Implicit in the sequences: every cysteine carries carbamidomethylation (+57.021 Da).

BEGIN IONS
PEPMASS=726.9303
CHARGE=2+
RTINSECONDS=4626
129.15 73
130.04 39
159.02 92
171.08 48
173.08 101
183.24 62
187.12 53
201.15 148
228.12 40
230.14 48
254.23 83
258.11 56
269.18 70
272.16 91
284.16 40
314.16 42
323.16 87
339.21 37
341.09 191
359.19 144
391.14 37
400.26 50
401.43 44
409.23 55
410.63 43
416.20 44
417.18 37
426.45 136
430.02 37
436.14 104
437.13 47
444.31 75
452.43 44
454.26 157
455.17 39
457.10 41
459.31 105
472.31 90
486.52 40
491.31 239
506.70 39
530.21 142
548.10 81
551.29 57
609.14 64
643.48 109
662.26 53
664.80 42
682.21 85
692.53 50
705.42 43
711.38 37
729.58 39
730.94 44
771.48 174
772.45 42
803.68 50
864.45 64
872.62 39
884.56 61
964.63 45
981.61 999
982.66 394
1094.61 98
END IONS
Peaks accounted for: 173.08: a2, 183.24: b2-H2O, 201.15: b2, 230.14: a3, 258.11: b3, 341.09: b4-H2O, 359.19: b4, 444.31: a5, 454.26: b5-H2O, 455.17: b5-H2O iso1, 459.31: y4, 472.31: b5, 491.31: y9²⁺, 530.21: y5, 548.10: y10²⁺, 551.29: b6-H2O, 643.48: y6, 771.48: y7, 772.45: y7 iso1, 884.56: y8, 964.63: y9-NH3, 981.61: y9, 982.66: y9 iso1, 1094.61: y10
Suggested sequence: SLGTLPIQLAGNIR
Estimated confidence: 0.99
Modifications: none
Elemental formula: C64H113N19O19
Monoisotopic mass: 1451.8460 Da
Mass error: +0.0 ppm
Intensity explained: 62%
Backbone bonds with an ion: 9 of 13
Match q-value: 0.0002
Stretches of unproven order: S1-L2, G11-R14

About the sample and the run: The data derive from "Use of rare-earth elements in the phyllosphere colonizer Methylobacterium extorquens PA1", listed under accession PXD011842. The sample under study is from Methylorubrum extorquens PA1. Cells lysed in 8 M urea by sonication, reduced with TCEP, alkylated with iodoacetamide, trypsin-digested, C18-desalted; nanoLC on a 50 cm EASY-Spray C18 column, Orbitrap Fusion DDA top-speed with HCD and ion-trap MS2. Sample details: strain: PA1; material: bacterial cells. Digestion enzyme: trypsin. Which instrument and fragmentation? Orbitrap Fusion and HCD. MS2 resolution: low (0.5 m/z tolerance).